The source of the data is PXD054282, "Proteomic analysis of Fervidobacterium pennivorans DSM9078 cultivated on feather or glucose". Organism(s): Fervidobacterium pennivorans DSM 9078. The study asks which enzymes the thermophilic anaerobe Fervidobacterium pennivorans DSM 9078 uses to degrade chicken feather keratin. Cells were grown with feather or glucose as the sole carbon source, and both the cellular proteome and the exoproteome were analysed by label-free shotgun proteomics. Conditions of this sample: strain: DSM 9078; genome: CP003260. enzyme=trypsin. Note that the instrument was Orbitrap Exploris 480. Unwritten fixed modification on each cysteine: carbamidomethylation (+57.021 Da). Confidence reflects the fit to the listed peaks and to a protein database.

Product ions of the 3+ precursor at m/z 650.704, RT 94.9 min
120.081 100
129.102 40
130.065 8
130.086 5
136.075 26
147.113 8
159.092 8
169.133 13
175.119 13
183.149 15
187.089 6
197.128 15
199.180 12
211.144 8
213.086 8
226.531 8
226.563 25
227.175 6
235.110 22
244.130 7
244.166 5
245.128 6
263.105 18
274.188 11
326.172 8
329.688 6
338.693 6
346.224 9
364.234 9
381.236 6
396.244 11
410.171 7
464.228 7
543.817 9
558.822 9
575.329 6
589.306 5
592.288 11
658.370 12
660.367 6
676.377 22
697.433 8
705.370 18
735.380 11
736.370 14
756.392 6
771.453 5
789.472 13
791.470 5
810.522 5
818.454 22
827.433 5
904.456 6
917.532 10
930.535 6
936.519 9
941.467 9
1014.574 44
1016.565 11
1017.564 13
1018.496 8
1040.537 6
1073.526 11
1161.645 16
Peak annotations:
175.119,y1 +R
464.228,y4 +ASM
592.288,y5 +Q
705.370,y6 +I
818.454,y7 +L
1014.574,y9 +PV
1161.645,y10 +F
364.234,b3 +HIL
575.329,b5 +PN
676.377,b6 +T
338.693,b6(2+)
346.224,b3-18
658.370,b6-18
329.688,b6-18(2+)
771.453,b7-18
169.133,internal PV-28
183.149,internal LP-28
197.128,internal PV
199.180,internal IL-28
211.144,internal LP
227.175,internal IL
245.128,internal FP
120.081,imm F
Matches:
  HILPNTIFPVLIQASMR | confident
Molecular formula: C90H148N24O22S; Bond coverage: 10 of 16; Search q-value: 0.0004; Source protein: ABC-type dipeptide/oligopeptide/nickel transport system, permease component (Ferpe_0612, H9UB49); Residues: 217-233; Species: Fervidobacterium pennivorans